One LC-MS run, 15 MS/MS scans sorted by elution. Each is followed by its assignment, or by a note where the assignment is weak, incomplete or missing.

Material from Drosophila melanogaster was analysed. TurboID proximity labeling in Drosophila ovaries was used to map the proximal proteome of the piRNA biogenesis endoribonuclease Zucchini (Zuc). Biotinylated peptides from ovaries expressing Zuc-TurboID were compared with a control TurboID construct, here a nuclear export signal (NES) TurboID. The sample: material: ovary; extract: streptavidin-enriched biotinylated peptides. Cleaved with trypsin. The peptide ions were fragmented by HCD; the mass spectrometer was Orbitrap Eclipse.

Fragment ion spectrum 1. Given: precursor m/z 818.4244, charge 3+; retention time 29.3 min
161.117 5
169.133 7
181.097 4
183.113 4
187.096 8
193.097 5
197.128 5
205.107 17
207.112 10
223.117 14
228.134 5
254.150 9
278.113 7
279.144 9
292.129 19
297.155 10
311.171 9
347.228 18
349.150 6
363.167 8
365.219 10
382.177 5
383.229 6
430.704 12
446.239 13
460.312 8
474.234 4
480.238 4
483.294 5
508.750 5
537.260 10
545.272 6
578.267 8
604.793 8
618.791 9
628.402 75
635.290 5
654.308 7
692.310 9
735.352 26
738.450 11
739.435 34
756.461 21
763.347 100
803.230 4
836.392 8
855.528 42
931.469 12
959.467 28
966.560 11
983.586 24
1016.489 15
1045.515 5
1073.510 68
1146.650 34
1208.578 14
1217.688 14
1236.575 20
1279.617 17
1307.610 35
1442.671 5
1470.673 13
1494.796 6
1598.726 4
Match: [Carbamidomethyl]-SRGGYGGAPVGGYAYQVQPALTVK
Confidence: 45%
Close rivals: other (prob. 55%)
Fragment matches: 169.133: int PV-CO, 197.128: int PV, 228.134: int QV, 254.150: int PVG, 278.113: int GGY, 292.129: int YQ, 297.155: int QPA, 311.171: int PVGG, 347.228: y3, 349.150: int YGGA, 363.167: int AYQ, 382.177: b8++, 383.229: int PALT, 430.704: b9++, 460.312: y4, 474.234: int PVGGY, 480.238: b10++, 483.294: y9-H2O++, 508.750: b11++, 537.260: b12++, 545.272: int PVGGYA, 578.267: b5, 618.791: b13++, 628.402: y6, 635.290: b6, 654.308: b14++, 692.310: b7, 735.352: a8, 738.450: y7-H2O, 739.435: y7-NH3, 756.461: y7, 763.347: b8, 855.528: y8, 931.469: a10, 959.467: b10, 966.560: y9-NH3, 983.586: y9, 1016.489: b11, 1045.515: b21-NH3++, 1073.510: b12, 1146.650: y10, 1208.578: a13, 1217.688: y11, 1236.575: b13, 1279.617: a14, 1307.610: b14, 1442.671: a15, 1470.673: b15, 1494.796: y14, 1598.726: b16

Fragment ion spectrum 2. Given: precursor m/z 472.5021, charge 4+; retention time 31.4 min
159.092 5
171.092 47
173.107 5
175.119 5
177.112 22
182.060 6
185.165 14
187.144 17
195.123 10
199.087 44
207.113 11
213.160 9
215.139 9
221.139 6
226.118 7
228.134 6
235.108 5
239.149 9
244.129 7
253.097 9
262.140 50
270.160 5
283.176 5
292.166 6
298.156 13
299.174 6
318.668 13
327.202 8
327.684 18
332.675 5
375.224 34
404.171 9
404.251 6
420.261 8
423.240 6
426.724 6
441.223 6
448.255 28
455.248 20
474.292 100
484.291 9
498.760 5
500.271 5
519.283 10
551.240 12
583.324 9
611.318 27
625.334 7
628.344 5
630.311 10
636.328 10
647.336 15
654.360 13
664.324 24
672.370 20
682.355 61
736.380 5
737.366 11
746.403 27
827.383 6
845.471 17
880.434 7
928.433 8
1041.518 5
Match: C[Carbamidomethyl]SRFLYTLVVQDKEK via the M+1 peak
Confidence: 99%
Close rivals: none
Chemical formula: C84H136N22O25S | Matched intensity: 16% | Cleavages seen: 9 of 14 | Protein match: Large ribosomal subunit protein eL38 (RpL38, Q9W5N2) | Organism: Drosophila melanogaster
Fragment matches: 404.171: b3, 404.251: y3, 423.240: y7++, 551.240: b4, 630.311: y5-NH3, 636.328: a5, 647.336: y5, 664.324: b5, 746.403: y6, 827.383: b6, 845.471: y7, 928.433: b7, 1041.518: b8

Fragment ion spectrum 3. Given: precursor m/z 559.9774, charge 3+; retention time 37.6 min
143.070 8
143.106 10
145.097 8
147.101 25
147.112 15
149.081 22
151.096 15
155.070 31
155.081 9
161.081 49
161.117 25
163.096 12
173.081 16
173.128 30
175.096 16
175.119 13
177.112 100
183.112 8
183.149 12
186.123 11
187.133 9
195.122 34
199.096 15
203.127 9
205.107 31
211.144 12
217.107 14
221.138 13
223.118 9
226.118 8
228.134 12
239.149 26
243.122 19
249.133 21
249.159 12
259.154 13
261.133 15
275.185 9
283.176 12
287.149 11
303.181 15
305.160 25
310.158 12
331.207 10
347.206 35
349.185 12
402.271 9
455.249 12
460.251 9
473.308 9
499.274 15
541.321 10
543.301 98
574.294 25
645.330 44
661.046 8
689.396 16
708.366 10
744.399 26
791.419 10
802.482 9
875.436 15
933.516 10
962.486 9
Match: LYGKNILMVANEVGR via the M+1 peak
Confidence: 99%
Close rivals: none
Chemical formula: C74H125N21O21S | Matched intensity: 16% | Cleavages seen: 8 of 14 | Protein match: ATP synthase subunit gamma, mitochondrial (ATPsyngamma, O01666) | Organism: Drosophila melanogaster
Fragment matches: 175.119: y1, 249.159: a2, 331.207: y3, 460.251: y4, 574.294: y5, 645.330: y6, 689.396: b6, 744.399: y7, 802.482: b7, 875.436: y8, 933.516: b8

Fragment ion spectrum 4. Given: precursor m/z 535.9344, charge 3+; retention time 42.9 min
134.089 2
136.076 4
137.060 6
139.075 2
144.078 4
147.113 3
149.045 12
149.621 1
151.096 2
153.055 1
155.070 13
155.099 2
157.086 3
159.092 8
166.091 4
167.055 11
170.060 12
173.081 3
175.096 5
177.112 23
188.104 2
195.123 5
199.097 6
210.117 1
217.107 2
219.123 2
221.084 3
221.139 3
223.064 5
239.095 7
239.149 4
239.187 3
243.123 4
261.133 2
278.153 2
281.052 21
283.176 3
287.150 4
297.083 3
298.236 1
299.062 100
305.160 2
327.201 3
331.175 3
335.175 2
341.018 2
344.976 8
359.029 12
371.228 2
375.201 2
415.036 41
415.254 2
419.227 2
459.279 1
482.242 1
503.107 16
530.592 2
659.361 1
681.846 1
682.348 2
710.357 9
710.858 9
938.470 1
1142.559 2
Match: WGSYRPLTYFGMK
Confidence: 90%
Close rivals: none
Chemical formula: C77H108N18O18S | Matched intensity: 9% | Cleavages seen: 6 of 12
Fragment matches: 136.076: imm(Y), 147.113: y1, 159.092: imm(W), 278.153: y2, 335.175: y3, 482.242: y4, 681.846: y11++, 682.348: y11++ iso1, 710.357: y12++, 710.858: y12++ iso1

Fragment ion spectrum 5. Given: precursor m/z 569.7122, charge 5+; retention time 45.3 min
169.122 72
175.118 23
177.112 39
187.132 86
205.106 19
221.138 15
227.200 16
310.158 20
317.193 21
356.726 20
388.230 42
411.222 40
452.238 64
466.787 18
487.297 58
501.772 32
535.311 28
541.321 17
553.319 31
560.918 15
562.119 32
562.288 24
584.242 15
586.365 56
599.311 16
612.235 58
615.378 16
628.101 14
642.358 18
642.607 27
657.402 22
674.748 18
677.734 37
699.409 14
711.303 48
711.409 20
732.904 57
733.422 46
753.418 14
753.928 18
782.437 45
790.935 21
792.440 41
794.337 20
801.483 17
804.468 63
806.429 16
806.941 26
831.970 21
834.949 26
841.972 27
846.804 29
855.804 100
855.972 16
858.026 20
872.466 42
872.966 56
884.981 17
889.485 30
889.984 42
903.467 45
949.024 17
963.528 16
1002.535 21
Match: NSHGSEVTTSQLQ[Deamidated]ARTLVKAFVVAAAR via the M+2 peak
Confidence: 75%
Close rivals: NSHGSEVTTSQLQARTLVKAFVVAAAR via the M+3 peak (prob. 5%); NSHGSEVTTSQ[Deamidated]LQARTLVKAFVVAAAR via the M+2 peak (prob. 5%)
Fragment matches (first sequence): 175.118: y1, 317.193: y3, 388.230: y4, 466.787: y9++, 487.297: y5, 584.242: a6, 586.365: y6, 612.235: b6, 677.734: y19+++, 711.303: b7, 711.409: y20+++, 794.337: b8-H2O, 801.483: y15++, 804.468: y8, 858.026: y16++

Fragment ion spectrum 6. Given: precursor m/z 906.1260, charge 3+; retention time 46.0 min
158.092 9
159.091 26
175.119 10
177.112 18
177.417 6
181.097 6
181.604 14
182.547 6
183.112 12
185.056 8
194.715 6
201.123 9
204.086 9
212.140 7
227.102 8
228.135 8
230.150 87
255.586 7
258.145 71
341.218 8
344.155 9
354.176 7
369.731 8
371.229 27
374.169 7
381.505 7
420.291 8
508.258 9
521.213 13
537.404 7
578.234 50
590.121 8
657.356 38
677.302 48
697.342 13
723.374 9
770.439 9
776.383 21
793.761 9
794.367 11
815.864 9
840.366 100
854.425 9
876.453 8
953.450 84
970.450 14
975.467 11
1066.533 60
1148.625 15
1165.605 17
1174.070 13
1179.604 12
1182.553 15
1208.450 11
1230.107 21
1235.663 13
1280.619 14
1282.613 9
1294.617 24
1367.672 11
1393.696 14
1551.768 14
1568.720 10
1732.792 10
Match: [Carbamidomethyl]-TVISQALSKYSNSDVIIYVGC[Carbamidomethyl]GER
Confidence: 60%
Close rivals: other (prob. 40%)
Fragment matches: 158.092: y1-NH3, 175.119: y1, 181.097: y3++, 183.112: int IS-H2O, 201.123: int IS, 230.150: a2, 258.145: b2, 344.155: y3-NH3, 371.229: b3, 521.213: y4, 578.234: y5, 657.356: b6, 677.302: y6, 770.439: b7, 776.383: b14++, 840.366: y7, 953.450: y8, 1066.533: y9, 1148.625: b10, 1165.605: y10, 1230.107: y22++, 1235.663: b11, 1280.619: y11, 1367.672: y12, 1551.768: b14, 1568.720: y14

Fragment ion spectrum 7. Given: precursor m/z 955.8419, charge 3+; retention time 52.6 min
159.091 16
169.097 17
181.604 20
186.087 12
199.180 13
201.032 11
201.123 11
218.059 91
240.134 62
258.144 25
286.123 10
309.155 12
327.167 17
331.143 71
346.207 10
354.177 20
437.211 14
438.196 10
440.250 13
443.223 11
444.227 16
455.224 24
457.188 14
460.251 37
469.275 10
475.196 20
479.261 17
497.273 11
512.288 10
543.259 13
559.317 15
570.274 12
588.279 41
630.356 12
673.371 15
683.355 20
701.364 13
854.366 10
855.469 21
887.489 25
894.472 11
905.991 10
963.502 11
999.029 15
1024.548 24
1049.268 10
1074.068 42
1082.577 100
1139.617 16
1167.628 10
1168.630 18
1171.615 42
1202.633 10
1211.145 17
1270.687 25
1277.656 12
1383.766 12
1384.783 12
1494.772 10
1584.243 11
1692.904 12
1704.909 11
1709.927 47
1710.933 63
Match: GC[Carbamidomethyl]IISGLPAANTPTQLVFHSGLAVNAQK via the M+1 peak
Confidence: 99%
Close rivals: none
Chemical formula: C126H206N36O38S | Matched intensity: 76% | Cleavages seen: 17 of 27
Fragment matches: 169.097: int PA, 186.087: int AN, 201.123: int IS, 218.059: b2, 240.134: int PAA, 258.144: y2-NH3, 309.155: int PTQ-H2O, 327.167: int PTQ, 331.143: b3, 346.207: y3, 354.177: int PAAN, 440.250: int PTQL, 443.223: y4-NH3, 444.227: b4, 455.224: int PAANT, 460.251: y4, 559.317: y5, 570.274: b6-H2O, 588.279: b6, 630.356: y6, 673.371: a7, 683.355: b7-H2O, 701.364: b7, 855.469: y16++, 887.489: y9, 905.991: y17++, 1024.548: y10, 1074.068: y21-NH3++, 1082.577: y21++, 1167.628: y23++, 1171.615: y11, 1202.633: y24-NH3++, 1211.145: y24++, 1270.687: y12, 1383.766: y13, 1692.904: y16-NH3, 1709.927: y16, 1710.933: y16 iso1

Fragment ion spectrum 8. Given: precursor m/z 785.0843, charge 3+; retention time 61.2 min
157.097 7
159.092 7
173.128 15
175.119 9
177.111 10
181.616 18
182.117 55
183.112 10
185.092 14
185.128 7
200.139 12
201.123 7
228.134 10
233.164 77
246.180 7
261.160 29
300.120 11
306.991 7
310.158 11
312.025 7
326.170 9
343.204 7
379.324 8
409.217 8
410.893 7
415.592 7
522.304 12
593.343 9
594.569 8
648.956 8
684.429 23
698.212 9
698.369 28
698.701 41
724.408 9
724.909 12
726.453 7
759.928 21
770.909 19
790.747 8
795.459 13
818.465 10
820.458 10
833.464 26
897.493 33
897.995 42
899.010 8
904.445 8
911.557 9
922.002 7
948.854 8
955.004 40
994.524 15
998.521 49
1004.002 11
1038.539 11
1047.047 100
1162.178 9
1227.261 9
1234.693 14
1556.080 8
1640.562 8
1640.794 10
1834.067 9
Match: FLPSDQFAGRPFGLNIALAYR
Confidence: 99%
Close rivals: none
Chemical formula: C111H165N29O28 | Matched intensity: 61% | Cleavages seen: 13 of 20 | Protein match: Translocon-associated protein subunit alpha (l(1)G0320, Q9W335) | Organism: Drosophila melanogaster
Fragment matches: 157.097: int PS-CO, 175.119: y1, 185.092: int PS, 185.128: int IA, 200.139: int LN-CO, 228.134: int LN, 233.164: a2, 261.160: b2, 300.120: int PSD, 409.217: y3, 522.304: y4, 593.343: y5, 698.369: y19+++, 698.701: y19+++ iso1, 724.408: y13++, 724.909: y13++ iso1, 759.928: y14++, 820.458: y7, 833.464: y15++, 897.493: y16++, 897.995: y16++ iso1, 955.004: y17++, 998.521: y18++, 1038.539: y19-NH3++, 1047.047: y19++, 1234.693: y11

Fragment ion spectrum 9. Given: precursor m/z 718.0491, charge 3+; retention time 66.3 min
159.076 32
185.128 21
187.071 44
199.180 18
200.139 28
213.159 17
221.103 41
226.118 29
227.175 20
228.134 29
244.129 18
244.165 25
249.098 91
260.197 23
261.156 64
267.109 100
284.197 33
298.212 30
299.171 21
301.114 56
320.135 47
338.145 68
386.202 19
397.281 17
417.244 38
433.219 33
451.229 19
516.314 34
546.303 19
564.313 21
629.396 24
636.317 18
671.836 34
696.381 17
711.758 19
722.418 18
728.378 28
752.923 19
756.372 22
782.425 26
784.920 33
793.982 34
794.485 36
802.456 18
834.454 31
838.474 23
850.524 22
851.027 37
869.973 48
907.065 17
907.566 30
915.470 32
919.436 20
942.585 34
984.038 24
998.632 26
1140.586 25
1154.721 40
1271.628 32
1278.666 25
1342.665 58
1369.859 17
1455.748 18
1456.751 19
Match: GENLAVLIAMK[Biotin]M[Oxidation]EHILK
Confidence: 75%
Close rivals: GENLAVLIAMKM[Oxidation]EHILK[Biotin] (prob. 10%); other (prob. 15%)
Protein match: GM14617p (Mccc1, Q9V9T5) | Organism: Drosophila melanogaster
Fragment matches (first sequence): 159.076: a2, 187.071: b2, 260.197: y2, 284.197: int LAV, 298.212: int LIA, 299.171: int NLA, 301.114: b3, 397.281: int LAVL, 636.317: y8++, 671.836: y9++, 696.381: y10-CH4SO++, 722.418: y6-CH4SO, 728.378: y10++, 752.923: y11-CH4SO++, 784.920: y11++, 802.456: y12-CH4SO++, 834.454: y12++, 869.973: y13++, 1140.586: y7, 1271.628: y8, 1278.666: y9-CH4SO, 1342.665: y9, 1455.748: y10, 1456.751: y10 iso1

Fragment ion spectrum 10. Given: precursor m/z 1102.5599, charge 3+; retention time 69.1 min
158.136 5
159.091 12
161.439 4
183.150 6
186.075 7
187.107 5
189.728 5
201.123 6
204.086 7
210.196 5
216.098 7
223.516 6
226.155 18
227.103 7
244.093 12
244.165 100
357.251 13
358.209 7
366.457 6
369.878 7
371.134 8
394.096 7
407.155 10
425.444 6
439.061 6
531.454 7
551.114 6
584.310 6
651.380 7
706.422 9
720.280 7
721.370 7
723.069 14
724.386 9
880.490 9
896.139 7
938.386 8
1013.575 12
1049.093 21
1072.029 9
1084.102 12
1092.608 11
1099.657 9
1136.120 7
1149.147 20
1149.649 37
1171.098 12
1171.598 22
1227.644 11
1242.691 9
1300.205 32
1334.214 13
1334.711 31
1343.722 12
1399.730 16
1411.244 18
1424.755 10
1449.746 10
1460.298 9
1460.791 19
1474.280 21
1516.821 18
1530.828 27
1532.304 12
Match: NEYTETIIAKC[Carbamidomethyl]IDFYIAQRVEFIENPK via the M+1 peak
Confidence: 90%
Close rivals: none
Chemical formula: C150H230N36O46S | Matched intensity: 30% | Cleavages seen: 7 of 26 | Protein match: 26S proteasome non-ATPase regulatory subunit 1 (Rpn2, Q9V3P6) | Organism: Drosophila melanogaster
Fragment matches: 216.098: a2, 226.155: y2-H2O, 244.093: b2, 244.165: y2, 358.209: y3, 407.155: b3, 720.280: b6-H2O, 1171.098: y19++, 1171.598: y19++ iso1, 1227.644: y20++, 1334.711: y22++, 1449.746: y24++

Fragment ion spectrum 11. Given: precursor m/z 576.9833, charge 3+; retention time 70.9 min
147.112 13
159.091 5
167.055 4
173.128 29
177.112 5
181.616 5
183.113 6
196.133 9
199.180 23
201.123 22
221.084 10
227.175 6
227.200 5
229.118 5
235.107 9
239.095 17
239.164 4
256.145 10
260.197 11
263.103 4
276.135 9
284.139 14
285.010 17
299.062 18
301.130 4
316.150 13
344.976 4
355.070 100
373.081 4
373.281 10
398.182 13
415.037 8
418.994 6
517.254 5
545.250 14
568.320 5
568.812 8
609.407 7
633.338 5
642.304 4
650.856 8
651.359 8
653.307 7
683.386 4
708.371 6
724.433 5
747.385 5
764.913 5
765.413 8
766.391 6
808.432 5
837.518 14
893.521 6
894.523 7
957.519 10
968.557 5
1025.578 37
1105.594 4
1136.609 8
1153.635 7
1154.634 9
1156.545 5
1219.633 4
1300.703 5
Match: LSLDFQGMLDHVILK
Confidence: 99%
Close rivals: none
Chemical formula: C79H129N19O22S | Matched intensity: 38% | Cleavages seen: 13 of 14 | Protein match: ATP-dependent RNA helicase me31b (me31B, P23128) | Organism: Drosophila melanogaster
Fragment matches: 147.112: y1, 173.128: a2, 183.113: b2-H2O, 201.123: b2, 260.197: y2, 316.150: int SLD, 373.281: y3, 568.320: y10-H2O++, 568.812: y10-NH3++, 609.407: y5, 650.856: y11++, 651.359: y11++ iso1, 708.371: y12++, 724.433: y6, 764.913: y13++, 765.413: y13++ iso1, 808.432: y14++, 837.518: y7, 968.557: y8, 1025.578: y9, 1136.609: y10-NH3, 1153.635: y10, 1154.634: y10 iso1, 1300.703: y11

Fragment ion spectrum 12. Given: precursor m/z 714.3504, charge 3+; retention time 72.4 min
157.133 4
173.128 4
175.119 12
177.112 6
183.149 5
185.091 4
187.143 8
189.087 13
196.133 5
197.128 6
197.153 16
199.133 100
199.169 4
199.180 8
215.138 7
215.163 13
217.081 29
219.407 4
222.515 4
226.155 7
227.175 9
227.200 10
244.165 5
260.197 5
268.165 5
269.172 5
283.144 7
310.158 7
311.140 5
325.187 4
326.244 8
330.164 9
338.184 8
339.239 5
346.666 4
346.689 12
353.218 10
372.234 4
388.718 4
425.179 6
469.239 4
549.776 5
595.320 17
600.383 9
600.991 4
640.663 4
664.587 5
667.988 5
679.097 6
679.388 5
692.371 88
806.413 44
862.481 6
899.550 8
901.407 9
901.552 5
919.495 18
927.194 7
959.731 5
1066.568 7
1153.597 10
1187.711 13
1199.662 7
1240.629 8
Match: SEIFYNFSSFLNPGSIYR
Confidence: 99%
Close rivals: none
Chemical formula: C101H141N23O29 | Matched intensity: 44% | Cleavages seen: 11 of 17
Fragment matches: 175.119: y1, 189.087: a2, 217.081: b2, 283.144: int FY-CO, 311.140: int FY, 325.187: int LNP, 330.164: b3, 338.184: y2, 346.689: y6++, 425.179: int FYN, 595.320: y5, 692.371: y6, 806.413: y7, 901.407: b7, 919.495: y8, 1066.568: y9, 1153.597: y10, 1240.629: y11

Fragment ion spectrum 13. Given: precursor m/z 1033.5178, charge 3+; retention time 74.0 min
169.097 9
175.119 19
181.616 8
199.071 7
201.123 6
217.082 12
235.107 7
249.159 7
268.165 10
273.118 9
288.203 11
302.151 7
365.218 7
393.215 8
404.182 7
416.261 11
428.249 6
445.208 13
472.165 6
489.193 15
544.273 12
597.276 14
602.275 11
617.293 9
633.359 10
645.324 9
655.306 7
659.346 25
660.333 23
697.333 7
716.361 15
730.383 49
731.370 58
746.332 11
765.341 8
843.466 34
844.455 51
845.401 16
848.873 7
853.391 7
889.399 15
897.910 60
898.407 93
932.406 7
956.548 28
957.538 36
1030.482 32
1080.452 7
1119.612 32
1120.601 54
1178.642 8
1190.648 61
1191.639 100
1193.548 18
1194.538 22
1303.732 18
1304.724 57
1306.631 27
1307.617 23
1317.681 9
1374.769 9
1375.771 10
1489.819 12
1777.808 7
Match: VPAFETAEGQYLSESNAIAYLLAN[Deamidated]EQLR
Confidence: 80%
Close rivals: VPAFETAEGQYLSESNAIAYLLANEQ[Deamidated]LR (prob. 10%)
Protein match: Elongation factor 1-gamma (eEF1gamma, Q9NJH0) | Organism: Drosophila melanogaster
Fragment matches (first sequence): 169.097: int PA, 175.119: y1, 199.071: int SE-H2O, 201.123: int LS, 217.082: int SE, 235.107: int AY, 268.165: b3, 273.118: int SNA, 288.203: y2, 416.261: y3, 445.208: int PAFE, 544.273: b5, 617.293: int PAFETA, 645.324: b6, 660.333: y5, 716.361: b7, 731.370: y6, 844.455: y7, 845.401: b8, 957.538: y8, 1030.482: b10, 1120.601: y9, 1191.639: y10, 1193.548: b11, 1304.724: y11, 1306.631: b12, 1375.771: y12, 1777.808: b17-NH3

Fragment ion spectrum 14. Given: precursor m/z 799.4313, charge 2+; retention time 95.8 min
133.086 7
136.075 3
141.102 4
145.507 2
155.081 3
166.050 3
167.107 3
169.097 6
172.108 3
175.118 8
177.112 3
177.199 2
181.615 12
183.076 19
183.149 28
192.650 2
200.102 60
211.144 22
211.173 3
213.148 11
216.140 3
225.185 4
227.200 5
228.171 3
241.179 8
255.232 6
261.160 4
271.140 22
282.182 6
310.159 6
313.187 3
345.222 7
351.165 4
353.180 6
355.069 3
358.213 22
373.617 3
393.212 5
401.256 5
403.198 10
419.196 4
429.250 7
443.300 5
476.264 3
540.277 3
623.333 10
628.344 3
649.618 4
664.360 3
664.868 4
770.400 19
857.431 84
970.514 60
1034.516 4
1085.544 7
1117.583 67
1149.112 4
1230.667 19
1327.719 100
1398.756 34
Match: AQAPLFISFFMGLR
Confidence: 99%
Close rivals: none
Chemical formula: C77H116N18O17S | Matched intensity: 80% | Cleavages seen: 11 of 13 | Protein match: BcDNA.GH02220 (OXA1L, Q9Y171) | Organism: Drosophila melanogaster
Fragment matches: 141.102: int AP-CO, 169.097: int AP, 172.108: a2, 175.118: y1, 183.076: b2-NH3, 183.149: int PL-CO, 200.102: b2, 211.144: int PL, 261.160: int LF, 271.140: b3, 282.182: int APL, 345.222: y3, 351.165: b4-NH3, 358.213: int PLF, 429.250: int APLF, 476.264: y4, 623.333: y5, 628.344: b6, 664.360: y11++, 664.868: y11++ iso1, 770.400: y6, 857.431: y7, 970.514: y8, 1117.583: y9, 1230.667: y10, 1327.719: y11, 1398.756: y12

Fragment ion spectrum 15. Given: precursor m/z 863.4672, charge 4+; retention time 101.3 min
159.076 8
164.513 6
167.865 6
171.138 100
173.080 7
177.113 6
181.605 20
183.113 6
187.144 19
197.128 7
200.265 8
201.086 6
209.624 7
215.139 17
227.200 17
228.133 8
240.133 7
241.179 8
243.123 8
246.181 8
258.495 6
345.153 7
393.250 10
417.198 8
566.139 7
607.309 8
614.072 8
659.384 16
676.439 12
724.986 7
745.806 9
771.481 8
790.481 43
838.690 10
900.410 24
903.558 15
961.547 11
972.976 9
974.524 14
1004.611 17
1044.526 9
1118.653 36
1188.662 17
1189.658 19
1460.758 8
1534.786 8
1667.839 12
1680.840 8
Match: LTSDLPPIHITPPSM[Oxidation]GSVLDMLNTINGILFVK via the M+1 peak
Confidence: 60%
Close rivals: LTSDLPPIHITPPSMGSVLDM[Oxidation]LNTINGILFVK via the M+1 peak (prob. 30%)
Protein match: Protein clueless (clu, A1ZAB5) | Organism: Drosophila melanogaster
Fragment matches (first sequence): 187.144: a2, 197.128: y3++, 215.139: b2, 246.181: y2, 393.250: y3, 417.198: b4, 659.384: int PPIHIT, 676.439: y6, 790.481: y7, 903.558: y8, 974.524: b9, 1004.611: y9, 1044.526: b20++, 1118.653: y10, 1188.662: b11, 1189.658: b11 iso1